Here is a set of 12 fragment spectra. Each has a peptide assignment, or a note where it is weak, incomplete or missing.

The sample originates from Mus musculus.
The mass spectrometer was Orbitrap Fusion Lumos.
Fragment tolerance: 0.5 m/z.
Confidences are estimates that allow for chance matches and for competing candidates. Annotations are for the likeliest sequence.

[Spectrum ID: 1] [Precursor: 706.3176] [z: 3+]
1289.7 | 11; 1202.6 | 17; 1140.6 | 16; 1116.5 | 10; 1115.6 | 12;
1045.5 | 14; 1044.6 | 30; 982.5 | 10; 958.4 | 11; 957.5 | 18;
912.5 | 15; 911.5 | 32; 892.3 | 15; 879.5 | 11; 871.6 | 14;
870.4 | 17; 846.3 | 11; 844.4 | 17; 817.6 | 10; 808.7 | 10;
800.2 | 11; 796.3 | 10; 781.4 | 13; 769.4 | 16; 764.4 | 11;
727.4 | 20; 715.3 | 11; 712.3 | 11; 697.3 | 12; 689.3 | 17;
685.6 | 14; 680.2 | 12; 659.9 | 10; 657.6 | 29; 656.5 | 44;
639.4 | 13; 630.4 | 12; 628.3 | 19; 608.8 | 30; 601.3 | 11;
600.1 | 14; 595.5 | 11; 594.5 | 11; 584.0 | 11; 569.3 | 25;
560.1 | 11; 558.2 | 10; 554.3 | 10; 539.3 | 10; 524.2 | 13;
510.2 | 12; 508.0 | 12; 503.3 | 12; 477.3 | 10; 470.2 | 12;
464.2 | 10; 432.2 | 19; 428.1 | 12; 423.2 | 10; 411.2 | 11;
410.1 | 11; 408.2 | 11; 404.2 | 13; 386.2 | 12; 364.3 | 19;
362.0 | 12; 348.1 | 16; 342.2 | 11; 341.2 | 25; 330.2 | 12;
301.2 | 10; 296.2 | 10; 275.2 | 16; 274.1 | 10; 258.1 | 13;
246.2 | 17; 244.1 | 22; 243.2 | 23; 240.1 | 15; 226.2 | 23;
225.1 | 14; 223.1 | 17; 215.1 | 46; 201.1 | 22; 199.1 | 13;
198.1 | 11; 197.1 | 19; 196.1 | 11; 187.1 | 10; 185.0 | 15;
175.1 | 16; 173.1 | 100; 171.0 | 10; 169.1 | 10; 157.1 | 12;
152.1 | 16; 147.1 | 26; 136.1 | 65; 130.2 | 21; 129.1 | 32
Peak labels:
- a2, 173.1
- y6, 656.5
- y1-H2O, 129.1
- y10, 1044.6
- y1, 147.1
- y5, 569.3
- b2, 201.1
- y4, 432.2
- y9, 957.5
- y2, 246.2
- y12, 1202.6
- y8, 870.4
- y7, 769.4
- y10 isotope, 1045.5
- y11, 1115.6
- b4, 386.2
- y13, 1289.7
- y9 isotope, 958.4
- y11 2+, 558.2
- a3, 301.2
- y11 isotope, 1116.5
Peptide call: SIQGSSTS(ph)SSASSTLSHGEVK
Match confidence: low, 40%
Runners-up: SIQGS(ph)STSSSASSTLSHGEVK, very low, 15%; SIQGSST(ph)SSSASSTLSHGEVK, very low, 15%; SIQGSS(ph)TSSSASSTLSHGEVK, very low, 15%
Protein: Disco-interacting protein 2 homolog B (Dip2b, Q3UH60)

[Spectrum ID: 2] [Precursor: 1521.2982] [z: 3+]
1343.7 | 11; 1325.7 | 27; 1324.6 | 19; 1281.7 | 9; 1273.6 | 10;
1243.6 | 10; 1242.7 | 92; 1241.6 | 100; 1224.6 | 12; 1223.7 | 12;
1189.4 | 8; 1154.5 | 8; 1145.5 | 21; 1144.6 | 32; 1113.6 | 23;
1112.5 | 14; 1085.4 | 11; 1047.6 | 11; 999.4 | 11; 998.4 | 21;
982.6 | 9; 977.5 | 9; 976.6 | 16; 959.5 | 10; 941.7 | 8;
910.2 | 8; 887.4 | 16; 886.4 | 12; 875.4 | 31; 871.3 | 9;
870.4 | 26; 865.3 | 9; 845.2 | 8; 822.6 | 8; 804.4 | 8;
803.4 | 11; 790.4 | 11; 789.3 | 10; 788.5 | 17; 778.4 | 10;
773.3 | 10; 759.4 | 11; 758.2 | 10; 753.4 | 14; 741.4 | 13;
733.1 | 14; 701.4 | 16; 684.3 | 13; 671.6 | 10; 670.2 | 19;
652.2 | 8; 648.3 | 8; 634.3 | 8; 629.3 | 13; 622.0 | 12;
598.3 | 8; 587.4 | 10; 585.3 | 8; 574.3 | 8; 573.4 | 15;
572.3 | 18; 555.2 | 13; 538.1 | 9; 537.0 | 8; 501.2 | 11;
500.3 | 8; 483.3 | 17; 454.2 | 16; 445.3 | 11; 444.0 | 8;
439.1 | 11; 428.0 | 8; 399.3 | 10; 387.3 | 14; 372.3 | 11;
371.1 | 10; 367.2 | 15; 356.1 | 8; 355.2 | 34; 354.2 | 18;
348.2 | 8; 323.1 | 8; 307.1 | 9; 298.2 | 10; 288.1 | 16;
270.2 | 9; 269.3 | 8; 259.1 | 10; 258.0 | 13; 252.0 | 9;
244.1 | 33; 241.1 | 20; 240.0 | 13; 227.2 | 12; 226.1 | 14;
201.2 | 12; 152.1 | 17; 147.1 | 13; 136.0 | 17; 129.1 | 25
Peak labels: no ion series assigned
Peptide call: unknown

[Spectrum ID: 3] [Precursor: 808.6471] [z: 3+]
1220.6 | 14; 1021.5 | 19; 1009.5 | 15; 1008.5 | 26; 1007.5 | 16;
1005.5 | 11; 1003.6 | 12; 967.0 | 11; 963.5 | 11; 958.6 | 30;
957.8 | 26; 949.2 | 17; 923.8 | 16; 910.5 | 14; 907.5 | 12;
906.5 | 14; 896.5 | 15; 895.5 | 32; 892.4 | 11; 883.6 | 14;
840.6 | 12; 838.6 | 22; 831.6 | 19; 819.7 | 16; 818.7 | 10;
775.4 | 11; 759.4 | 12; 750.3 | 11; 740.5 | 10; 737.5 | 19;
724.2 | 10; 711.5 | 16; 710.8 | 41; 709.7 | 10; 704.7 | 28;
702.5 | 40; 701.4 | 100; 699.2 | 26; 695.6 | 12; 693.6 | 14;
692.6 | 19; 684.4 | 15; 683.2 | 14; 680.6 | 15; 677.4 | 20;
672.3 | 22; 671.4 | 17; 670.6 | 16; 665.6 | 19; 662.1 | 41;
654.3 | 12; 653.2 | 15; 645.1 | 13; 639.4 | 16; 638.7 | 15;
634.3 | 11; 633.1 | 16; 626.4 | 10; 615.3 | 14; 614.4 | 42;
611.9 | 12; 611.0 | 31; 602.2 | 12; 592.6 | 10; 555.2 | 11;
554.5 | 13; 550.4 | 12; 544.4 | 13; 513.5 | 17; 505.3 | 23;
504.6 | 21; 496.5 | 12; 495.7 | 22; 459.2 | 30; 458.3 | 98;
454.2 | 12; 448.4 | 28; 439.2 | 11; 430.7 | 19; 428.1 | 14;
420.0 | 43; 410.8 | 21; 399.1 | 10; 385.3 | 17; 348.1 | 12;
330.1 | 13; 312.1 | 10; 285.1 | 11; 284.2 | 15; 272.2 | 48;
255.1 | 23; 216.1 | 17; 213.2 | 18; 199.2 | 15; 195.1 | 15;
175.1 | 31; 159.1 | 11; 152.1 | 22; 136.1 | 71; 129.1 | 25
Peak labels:
- y6, 701.4
- y2, 272.2
- y7 2+, 420.0
- y5, 614.4
- y6 isotope, 702.5
- y8, 895.5
- y1, 175.1
- y11 2+, 611.0
- y8 2+, 448.4
- y9, 1008.5
- y7, 838.6
- y15-H3PO4 2+, 831.6
- y17 2+, 1021.5
- y3, 385.3
- b2, 216.1
- y9 isotope, 1009.5
- y8 isotope, 896.5
- y6-NH3, 684.4
- y5 isotope, 615.3
- y11, 1220.6
Peptide call: TNS(ph)S(ph)DSERS(ph)PDLGHSTQIPR
Match confidence: low, 60%
Runners-up: TNS(ph)SDS(ph)ERS(ph)PDLGHSTQIPR, very low, 15%; TNSS(ph)DS(ph)ERS(ph)PDLGHSTQIPR, very low, 10%; TNS(ph)S(ph)DS(ph)ERSPDLGHSTQIPR, very low, 5%
Protein: Phosphofurin acidic cluster sorting protein 1 (Pacs1, Q8K212)

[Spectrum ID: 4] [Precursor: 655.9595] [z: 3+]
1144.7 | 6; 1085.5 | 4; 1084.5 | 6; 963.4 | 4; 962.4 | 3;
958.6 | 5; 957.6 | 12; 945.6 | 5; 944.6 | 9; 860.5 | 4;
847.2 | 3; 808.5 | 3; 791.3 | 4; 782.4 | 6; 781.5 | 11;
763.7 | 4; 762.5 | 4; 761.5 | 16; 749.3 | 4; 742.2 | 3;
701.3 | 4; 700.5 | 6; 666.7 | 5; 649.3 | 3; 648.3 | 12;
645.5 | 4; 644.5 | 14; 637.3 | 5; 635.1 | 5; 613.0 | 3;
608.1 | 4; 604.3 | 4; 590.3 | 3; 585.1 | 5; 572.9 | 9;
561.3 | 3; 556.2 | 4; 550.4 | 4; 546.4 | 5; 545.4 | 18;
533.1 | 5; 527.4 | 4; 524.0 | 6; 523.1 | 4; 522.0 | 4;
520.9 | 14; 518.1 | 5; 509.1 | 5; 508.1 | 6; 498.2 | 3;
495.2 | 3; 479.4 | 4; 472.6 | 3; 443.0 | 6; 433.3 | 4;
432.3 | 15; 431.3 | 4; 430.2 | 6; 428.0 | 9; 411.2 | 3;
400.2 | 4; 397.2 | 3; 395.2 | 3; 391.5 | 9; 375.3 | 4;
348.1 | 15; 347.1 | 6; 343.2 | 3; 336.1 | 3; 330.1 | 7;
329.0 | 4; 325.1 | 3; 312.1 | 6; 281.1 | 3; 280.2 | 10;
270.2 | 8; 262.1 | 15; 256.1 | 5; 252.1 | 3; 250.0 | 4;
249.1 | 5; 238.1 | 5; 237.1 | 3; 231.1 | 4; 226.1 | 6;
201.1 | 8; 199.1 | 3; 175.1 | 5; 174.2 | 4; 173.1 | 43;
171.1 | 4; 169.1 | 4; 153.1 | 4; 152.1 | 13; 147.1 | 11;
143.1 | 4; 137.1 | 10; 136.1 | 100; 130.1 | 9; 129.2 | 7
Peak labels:
- Imm-Y, 136.1
- a2, 173.1
- y5, 545.4
- y2, 262.1
- y4, 432.3
- y6, 644.5
- y1, 147.1
- y7, 781.5
- y8, 944.6
- y7 2+, 391.5
- y10 2+, 572.9
- y1-NH3, 130.1
- b2, 201.1
- b3-H3PO4, 270.2
- y1-H2O, 129.2
- y7 isotope, 782.4
- y10, 1144.7
- y5 isotope, 546.4
- y11 2+, 637.3
- y8 isotope, 945.6
- y5-H2O, 527.4
- y3, 375.3
- y6 isotope, 645.5
- y4 isotope, 433.3
- b11-H3PO4 2+, 613.0
Peptide call: SLS(ph)TS(ph)GESLYHVLGLDK
Match confidence: low, 45%
Runners-up: S(ph)LSTS(ph)GESLYHVLGLDK, very low, 25%; SLST(ph)S(ph)GESLYHVLGLDK, very low, 20%
Protein: DnaJ homolog subfamily C member 5 (Dnajc5, P60904)

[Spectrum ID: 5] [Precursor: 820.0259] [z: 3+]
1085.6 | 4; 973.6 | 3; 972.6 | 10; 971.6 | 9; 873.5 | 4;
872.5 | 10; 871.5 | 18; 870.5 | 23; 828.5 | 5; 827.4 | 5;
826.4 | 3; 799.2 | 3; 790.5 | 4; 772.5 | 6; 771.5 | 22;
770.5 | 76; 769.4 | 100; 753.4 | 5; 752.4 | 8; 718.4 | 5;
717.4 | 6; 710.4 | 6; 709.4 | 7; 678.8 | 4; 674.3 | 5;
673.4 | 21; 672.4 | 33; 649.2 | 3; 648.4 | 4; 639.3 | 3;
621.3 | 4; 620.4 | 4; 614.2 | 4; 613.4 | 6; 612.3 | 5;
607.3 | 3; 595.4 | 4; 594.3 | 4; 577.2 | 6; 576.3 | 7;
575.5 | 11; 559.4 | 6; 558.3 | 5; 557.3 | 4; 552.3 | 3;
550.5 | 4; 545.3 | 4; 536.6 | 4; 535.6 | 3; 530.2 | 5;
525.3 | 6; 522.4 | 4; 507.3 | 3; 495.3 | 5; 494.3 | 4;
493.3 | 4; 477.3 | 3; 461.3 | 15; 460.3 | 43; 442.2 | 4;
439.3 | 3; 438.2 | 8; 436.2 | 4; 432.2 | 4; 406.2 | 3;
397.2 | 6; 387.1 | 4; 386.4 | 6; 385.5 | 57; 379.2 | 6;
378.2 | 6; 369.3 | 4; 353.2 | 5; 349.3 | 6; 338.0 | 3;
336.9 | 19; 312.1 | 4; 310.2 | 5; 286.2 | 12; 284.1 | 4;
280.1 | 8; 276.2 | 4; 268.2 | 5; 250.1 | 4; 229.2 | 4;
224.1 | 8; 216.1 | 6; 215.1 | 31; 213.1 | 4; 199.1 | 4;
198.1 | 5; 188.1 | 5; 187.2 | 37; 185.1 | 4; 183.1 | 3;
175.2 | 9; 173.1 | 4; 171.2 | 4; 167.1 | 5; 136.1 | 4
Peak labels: no ion series assigned
Peptide call: no peptide assigned

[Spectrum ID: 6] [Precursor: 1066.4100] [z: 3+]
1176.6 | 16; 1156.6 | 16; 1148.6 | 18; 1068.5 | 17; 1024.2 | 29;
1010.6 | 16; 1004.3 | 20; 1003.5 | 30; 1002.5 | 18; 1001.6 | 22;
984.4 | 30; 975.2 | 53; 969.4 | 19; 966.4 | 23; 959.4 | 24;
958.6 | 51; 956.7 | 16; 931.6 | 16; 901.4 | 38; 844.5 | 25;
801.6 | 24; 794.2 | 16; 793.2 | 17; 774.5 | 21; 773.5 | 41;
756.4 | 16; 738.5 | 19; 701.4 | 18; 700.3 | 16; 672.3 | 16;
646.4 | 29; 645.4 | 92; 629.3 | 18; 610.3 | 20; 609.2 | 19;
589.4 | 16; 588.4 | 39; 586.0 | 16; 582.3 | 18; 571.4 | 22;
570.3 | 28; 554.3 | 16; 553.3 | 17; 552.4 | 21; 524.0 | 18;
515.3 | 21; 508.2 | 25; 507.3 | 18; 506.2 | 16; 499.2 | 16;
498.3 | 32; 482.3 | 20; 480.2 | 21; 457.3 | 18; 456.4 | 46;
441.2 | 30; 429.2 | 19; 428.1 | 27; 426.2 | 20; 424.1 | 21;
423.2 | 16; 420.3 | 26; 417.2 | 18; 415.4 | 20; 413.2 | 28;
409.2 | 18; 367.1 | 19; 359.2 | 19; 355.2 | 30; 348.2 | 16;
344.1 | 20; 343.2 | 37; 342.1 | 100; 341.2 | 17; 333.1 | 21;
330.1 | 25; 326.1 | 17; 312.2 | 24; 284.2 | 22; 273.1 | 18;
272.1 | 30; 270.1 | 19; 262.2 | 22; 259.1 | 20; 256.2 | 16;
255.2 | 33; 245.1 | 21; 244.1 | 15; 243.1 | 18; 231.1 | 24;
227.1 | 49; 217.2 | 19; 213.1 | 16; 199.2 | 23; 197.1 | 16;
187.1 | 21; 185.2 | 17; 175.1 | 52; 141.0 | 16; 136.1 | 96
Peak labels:
- Imm-Y, 136.1
- y1, 175.1
- y4, 456.4
- y2, 272.1
- y7, 801.6
- y9, 1001.6
- b9 2+, 480.2
- b2, 217.2
- y10, 1148.6
- b6, 629.3
- y9 isotope, 1002.5
- y4 isotope, 457.3
- y6, 700.3
Peptide call: TDSTHSSNES(ph)EYTFS(ph)SEFAETEDIAPR
Match confidence: very low, 20%
Runners-up: TDSTHSSNES(ph)EYTFSS(ph)EFAETEDIAPR, very low, 20%; TDSTHSSNES(ph)EYT(ph)FSSEFAETEDIAPR, very low, 10%; TDSTHSSNESEYT(ph)FSS(ph)EFAETEDIAPR, very low, 5%

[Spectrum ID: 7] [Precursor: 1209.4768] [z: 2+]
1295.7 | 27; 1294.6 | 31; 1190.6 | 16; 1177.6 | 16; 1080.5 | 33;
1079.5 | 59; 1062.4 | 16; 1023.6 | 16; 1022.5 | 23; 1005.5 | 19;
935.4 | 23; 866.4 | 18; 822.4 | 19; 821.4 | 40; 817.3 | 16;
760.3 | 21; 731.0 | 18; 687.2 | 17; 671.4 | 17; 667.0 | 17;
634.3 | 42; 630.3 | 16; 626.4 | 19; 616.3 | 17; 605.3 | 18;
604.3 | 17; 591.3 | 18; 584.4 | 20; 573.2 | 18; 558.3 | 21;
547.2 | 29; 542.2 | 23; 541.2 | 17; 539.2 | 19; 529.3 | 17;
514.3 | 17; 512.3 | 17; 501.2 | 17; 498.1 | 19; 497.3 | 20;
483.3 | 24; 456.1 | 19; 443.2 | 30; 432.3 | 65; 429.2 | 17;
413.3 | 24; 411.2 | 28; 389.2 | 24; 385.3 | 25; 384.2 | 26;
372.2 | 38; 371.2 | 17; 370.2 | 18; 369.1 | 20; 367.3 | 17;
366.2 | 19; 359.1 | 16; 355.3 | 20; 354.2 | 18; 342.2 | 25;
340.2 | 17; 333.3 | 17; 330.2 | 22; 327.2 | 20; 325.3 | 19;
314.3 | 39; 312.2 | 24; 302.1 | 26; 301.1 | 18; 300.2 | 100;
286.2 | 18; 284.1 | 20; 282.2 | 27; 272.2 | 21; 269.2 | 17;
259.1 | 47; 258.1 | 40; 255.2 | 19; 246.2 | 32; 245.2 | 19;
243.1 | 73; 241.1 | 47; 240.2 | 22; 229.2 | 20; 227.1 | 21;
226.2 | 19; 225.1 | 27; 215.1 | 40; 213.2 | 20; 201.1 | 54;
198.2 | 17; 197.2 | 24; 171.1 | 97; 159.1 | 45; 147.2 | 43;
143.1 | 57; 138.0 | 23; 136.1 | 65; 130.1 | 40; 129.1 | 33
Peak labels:
- b3, 300.2
- b2, 171.1
- y3, 432.3
- Imm-Y, 136.1
- a2, 143.1
- Imm-W, 159.1
- y1, 147.2
- y5, 634.3
- y1-NH3, 130.1
- y1-H2O, 129.1
- y2, 246.2
- y4, 547.2
- b3-H2O, 282.2
- b4, 413.3
- b5, 542.2
- a3, 272.2
- y2-NH3, 229.2
- y7-H3PO4, 866.4
- a5, 514.3
- y4-H2O, 529.3
- b6, 671.4
Peptide call: VAELEEEQSQGSS(ph)S(ph)YSDWVK
Match confidence: very low, 25%
Runners-up: VAELEEEQSQGS(ph)SS(ph)YSDWVK, very low, 20%; VAELEEEQSQGS(ph)S(ph)SYSDWVK, very low, 15%; VAELEEEQS(ph)QGSSS(ph)YSDWVK, very low, 10%

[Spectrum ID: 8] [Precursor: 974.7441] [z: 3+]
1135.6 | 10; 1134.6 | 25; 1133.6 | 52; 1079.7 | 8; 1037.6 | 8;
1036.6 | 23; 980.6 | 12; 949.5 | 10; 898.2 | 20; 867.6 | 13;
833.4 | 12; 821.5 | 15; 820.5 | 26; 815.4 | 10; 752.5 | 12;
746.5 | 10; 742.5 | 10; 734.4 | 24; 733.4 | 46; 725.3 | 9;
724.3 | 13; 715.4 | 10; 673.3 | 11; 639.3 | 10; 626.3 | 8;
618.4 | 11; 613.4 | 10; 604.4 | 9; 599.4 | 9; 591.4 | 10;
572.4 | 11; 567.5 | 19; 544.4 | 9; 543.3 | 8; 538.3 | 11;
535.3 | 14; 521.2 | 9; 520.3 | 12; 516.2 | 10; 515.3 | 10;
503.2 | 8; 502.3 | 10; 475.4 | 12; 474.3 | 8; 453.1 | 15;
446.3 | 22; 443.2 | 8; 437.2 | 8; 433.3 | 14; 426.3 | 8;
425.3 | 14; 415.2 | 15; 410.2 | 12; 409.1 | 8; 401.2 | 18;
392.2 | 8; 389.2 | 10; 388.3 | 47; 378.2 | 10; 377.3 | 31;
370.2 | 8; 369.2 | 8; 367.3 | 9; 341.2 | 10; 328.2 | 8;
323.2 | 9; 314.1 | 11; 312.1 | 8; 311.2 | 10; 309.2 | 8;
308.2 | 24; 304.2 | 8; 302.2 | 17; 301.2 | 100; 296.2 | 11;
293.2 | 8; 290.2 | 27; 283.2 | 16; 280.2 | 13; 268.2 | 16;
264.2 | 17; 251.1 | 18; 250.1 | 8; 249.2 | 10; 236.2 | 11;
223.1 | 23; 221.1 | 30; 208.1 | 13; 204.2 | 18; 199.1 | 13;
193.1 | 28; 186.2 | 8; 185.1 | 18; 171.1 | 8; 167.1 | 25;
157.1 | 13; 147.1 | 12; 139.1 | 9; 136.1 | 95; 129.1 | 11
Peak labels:
- y3, 301.2
- Imm-Y, 136.1
- y11, 1133.6
- y4, 388.3
- y7, 733.4
- b2, 221.1
- a2, 193.1
- b3-H2O, 290.2
- y8, 820.5
- y11 isotope, 1134.6
- b3, 308.2
- y7 isotope, 734.4
- y10, 1036.6
- y2, 204.2
- y8 isotope, 821.5
- y5, 535.3
- a3, 280.2
- y1, 147.1
- b14-H3PO4 2+, 752.5
- y1-H2O, 129.1
- y9, 949.5
- y4 isotope, 389.2
- y10 isotope, 1037.6
- a4, 443.2
Peptide call: GYSYFTGSS(ph)PPLS(ph)PSTPSESPTFSPGK
Match confidence: very low, 25%
Runners-up: GYSYFTGSSPPLS(ph)PST(ph)PSESPTFSPGK, very low, 10%; GYSYFTGS(ph)SPPLS(ph)PSTPSESPTFSPGK, very low, 10%; GYSYFTGSS(ph)PPLSPST(ph)PSESPTFSPGK, very low, 10%

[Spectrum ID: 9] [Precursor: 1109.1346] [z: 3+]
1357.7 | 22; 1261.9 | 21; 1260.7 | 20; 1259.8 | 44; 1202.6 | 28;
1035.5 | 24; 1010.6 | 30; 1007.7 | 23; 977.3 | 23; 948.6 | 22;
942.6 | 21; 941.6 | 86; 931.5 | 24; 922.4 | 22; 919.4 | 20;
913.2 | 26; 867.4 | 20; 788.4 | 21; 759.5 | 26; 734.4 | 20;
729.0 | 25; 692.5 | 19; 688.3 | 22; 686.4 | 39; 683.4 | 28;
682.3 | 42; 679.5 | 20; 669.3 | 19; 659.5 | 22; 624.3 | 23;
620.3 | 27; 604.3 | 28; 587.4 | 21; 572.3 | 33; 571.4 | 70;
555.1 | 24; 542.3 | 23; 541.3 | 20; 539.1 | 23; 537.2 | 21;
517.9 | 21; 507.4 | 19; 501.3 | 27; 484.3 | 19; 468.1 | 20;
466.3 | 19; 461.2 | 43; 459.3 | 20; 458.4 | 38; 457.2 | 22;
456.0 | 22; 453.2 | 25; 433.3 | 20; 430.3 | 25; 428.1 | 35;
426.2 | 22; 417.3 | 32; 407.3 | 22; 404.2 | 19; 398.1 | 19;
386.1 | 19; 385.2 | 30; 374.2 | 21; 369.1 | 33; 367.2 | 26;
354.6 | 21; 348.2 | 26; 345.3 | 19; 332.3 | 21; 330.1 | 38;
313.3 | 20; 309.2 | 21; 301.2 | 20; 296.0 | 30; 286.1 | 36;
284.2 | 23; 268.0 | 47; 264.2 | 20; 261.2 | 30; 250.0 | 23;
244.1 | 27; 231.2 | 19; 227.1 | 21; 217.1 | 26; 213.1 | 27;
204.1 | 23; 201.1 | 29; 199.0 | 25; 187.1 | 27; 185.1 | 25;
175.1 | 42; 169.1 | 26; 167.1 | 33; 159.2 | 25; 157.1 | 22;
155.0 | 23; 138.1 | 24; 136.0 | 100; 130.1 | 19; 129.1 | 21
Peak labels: no ion series assigned
Peptide call: unassigned

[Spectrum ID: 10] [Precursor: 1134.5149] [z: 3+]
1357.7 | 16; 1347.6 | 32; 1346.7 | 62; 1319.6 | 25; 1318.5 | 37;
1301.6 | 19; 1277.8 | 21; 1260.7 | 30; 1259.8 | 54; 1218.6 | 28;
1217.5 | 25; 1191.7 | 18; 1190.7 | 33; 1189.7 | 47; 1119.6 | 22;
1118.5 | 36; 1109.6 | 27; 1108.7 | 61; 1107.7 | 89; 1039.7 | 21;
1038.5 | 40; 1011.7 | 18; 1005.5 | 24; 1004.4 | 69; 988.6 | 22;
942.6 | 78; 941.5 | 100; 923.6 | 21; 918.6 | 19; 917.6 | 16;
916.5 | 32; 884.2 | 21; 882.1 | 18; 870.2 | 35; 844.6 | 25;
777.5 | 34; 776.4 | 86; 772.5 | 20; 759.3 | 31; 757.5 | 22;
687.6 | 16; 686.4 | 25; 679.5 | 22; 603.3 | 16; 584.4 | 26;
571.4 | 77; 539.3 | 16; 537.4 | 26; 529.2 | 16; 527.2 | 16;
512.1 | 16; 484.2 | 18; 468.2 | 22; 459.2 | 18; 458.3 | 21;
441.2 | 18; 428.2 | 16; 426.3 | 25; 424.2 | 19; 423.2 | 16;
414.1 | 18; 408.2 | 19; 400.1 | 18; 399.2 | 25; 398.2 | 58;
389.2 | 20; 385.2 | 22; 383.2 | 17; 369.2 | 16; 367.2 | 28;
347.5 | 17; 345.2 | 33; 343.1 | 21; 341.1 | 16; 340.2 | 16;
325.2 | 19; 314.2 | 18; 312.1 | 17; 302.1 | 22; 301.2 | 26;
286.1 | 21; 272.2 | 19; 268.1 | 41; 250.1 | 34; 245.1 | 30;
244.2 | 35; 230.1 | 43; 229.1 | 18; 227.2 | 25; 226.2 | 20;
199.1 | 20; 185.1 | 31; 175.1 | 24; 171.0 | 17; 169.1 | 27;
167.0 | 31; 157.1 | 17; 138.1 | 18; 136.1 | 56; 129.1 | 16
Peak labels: no ion series assigned
Peptide call: not identified

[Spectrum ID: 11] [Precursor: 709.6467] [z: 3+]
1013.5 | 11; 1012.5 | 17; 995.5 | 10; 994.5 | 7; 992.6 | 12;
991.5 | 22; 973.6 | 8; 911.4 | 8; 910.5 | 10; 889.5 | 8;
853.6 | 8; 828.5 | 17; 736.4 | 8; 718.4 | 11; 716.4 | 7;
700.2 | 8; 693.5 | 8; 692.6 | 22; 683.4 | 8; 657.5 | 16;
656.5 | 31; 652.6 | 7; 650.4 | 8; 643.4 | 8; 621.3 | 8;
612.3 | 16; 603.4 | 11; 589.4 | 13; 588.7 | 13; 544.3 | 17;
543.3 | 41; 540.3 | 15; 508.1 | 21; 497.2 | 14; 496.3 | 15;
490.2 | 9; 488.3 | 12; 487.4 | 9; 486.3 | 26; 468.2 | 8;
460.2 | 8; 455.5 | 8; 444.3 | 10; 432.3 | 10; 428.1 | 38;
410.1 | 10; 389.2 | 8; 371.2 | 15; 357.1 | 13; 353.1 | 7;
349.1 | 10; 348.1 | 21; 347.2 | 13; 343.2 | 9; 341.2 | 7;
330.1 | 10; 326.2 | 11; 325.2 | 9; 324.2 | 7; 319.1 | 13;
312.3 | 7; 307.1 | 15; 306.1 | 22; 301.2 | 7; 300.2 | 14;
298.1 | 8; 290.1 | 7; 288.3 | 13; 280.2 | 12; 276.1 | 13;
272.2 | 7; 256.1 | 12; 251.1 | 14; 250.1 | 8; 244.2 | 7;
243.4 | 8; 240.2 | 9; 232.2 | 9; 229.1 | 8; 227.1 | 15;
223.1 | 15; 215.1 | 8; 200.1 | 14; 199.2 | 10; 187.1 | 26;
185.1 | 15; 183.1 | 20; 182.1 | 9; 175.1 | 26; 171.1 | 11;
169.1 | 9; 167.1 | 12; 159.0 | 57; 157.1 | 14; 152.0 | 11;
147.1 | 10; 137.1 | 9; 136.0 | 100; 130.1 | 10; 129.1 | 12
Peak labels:
- a2, 159.0
- y5, 543.3
- y6, 656.5
- y1, 175.1
- b2, 187.1
- y4, 486.3
- y5 isotope, 544.3
- y10-H3PO4, 1012.5
- y8, 828.5
- y6 isotope, 657.5
- y3-H2O, 371.2
- y1-H2O, 157.1
- y2, 276.1
- a4, 347.2
- b3-H2O, 256.1
- y10-H3PO4 isotope, 1013.5
- a5, 444.3
- y9, 995.5
- y4 isotope, 487.4
- b13 2+, 650.4
- y3, 389.2
- b10, 889.5
- y5 2+, 272.2
Peptide call: SVSTPSDAGSQDS(ph)GDLGPLTR
Match confidence: moderate, 65%
Runners-up: SVST(ph)PSDAGSQDSGDLGPLTR, very low, 15%; SVS(ph)TPSDAGSQDSGDLGPLTR, very low, 10%
Protein: Cytoplasmic dynein 1 intermediate chain 1 (Dync1i1, O88485)

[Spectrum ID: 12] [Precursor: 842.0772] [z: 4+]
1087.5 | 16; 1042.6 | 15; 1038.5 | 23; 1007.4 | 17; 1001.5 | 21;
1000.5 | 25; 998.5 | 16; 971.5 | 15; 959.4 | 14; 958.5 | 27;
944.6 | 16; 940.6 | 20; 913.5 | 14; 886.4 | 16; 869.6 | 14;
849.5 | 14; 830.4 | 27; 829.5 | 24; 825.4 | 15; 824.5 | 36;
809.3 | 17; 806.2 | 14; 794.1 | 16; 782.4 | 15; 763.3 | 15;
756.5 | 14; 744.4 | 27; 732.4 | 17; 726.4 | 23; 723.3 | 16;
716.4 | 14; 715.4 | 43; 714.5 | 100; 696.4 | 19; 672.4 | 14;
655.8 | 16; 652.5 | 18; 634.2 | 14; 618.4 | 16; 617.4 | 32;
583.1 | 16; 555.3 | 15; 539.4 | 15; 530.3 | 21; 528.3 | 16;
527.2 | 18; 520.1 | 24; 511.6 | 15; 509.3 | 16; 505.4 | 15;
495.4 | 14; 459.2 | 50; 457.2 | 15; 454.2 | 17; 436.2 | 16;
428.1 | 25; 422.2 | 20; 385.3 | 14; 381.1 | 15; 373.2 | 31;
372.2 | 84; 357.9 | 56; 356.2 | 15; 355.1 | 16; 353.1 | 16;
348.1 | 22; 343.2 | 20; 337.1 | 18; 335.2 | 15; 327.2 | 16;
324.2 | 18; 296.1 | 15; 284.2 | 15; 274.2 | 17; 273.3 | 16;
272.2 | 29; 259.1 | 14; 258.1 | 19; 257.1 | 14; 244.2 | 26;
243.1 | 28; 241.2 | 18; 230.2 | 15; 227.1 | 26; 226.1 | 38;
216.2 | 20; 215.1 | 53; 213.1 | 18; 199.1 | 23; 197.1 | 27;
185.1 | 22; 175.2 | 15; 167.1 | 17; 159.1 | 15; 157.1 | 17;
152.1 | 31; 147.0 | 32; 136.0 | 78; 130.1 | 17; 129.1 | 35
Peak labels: no ion series assigned
Peptide call: unidentified